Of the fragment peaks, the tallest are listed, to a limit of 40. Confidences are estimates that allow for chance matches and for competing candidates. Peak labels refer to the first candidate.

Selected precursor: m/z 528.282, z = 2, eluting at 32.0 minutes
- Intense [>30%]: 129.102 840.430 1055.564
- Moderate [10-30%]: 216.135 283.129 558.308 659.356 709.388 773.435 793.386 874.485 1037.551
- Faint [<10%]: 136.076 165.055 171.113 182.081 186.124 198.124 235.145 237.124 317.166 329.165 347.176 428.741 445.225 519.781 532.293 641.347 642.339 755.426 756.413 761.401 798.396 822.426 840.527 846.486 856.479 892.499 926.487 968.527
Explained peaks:
ion	m/z
y1 +Y	182.081
y2 +T	283.129
y6	709.388
y7 +M	840.430
y8 +K	968.527
b2 +SK	216.135
b3 +M	347.176
b5 +GK	532.293
b7 +QL	773.435
b8 +T	874.485
y7-H2O	822.426
b2-H2O	198.124
b3-H2O	329.165
b6-H2O	642.339
b7-H2O	755.426
b7-NH3	756.413
b8-H2O	856.479
b8-H2O²⁺	428.741
a8	846.486
parent	1055.564
int. GK	186.124
int. KMG	317.166
int. MGKQ	445.225
imm. Y	136.076
ID: SKMGKQLTY
Probability: 0.99
Also possible: n/a
Mods: none; Chemical formula: C46H78N12O14S; Monoisotopic mass: 1054.5481 Da; Matched intensity: 71%; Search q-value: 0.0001; Species: Homo sapiens; Residues whose order the peaks leave open: G4-K5, Q6-L7

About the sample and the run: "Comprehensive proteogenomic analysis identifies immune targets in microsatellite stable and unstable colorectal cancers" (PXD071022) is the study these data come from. Organism: Homo sapiens. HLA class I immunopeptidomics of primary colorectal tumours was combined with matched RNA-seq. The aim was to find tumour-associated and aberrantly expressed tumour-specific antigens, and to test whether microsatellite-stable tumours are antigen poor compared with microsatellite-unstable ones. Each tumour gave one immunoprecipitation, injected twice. Experimental condition: material: primary tumor tissue (colon); clinical group: colorectal adenocarcinoma; extract: HLA class I peptides (W6/32 immunoprecipitation). Sample preparation did not include digestion with a protease. The mass spectrometer used for acquisition was Orbitrap Ascend.